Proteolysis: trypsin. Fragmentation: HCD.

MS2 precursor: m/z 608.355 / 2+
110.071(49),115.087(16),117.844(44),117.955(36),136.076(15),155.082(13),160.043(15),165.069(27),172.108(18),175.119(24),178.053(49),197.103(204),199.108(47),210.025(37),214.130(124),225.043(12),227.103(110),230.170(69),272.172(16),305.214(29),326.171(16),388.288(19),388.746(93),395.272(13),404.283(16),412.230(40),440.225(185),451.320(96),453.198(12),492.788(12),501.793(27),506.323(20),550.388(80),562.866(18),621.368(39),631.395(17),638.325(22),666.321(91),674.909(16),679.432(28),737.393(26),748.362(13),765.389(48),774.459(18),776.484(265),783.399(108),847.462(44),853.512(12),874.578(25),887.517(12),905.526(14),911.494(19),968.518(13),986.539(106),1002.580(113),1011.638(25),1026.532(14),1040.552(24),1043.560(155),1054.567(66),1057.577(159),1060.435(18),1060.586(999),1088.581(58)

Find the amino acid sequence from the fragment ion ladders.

A neutral mass of 1214.695 Da follows from the precursor at m/z 608.355 with charge 2+.

From a start of water plus a proton (19.018), the y ions read from the C-terminal end:
y1 451.320: +432.302 = K(+304.21)
y2 550.388: +99.068 = V
y3 679.432: +129.044 = E
y4 776.484: +97.052 = P
y5 905.526: +129.042 = E
y6 1002.580: +97.054 = P
Delta (MH+ - last y): 213.12 = a gap that may be G + R, or N + V (this step gives no order)

The b ladder begins at 1.007 (a proton) and is read from the N-terminus:
b2 214.130: +213.123 = a gap that may be G + R, or N + V (this step gives no order)
b4 440.225: +226.095 = a gap that may be E + P (this step gives no order)
b6 666.321: +226.096 = a gap that may be E + P (this step gives no order)
b7 765.389: +99.068 = V
Going from the last b ion to the whole peptide (MH+ minus water): 432.30 = K(+304.21)

Partial sequence: <gap 213.123>PEPEVK[TMTpro].

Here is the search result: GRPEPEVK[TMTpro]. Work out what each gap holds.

The gap of 213.123 is GR, calculated 213.123.
Total: 1214.694 Da calculated, 1214.695 Da from the precursor.

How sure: 99%
Peak labels:
b2-NH3 197.103
b2 214.130
tag ion 305.214
PEV internal 326.171
y4^2+ 388.746
a4 412.230
b4 440.225
y1 451.320
PEPE internal 453.198
y6-H2O^2+ 492.788
y6^2+ 501.793
y2 550.388
a6 638.325
b6 666.321
y3 679.432
a7 737.393
b7-NH3 748.362
b7 765.389
y4 776.484
y5-H2O 887.517
y5 905.526
y6 1002.580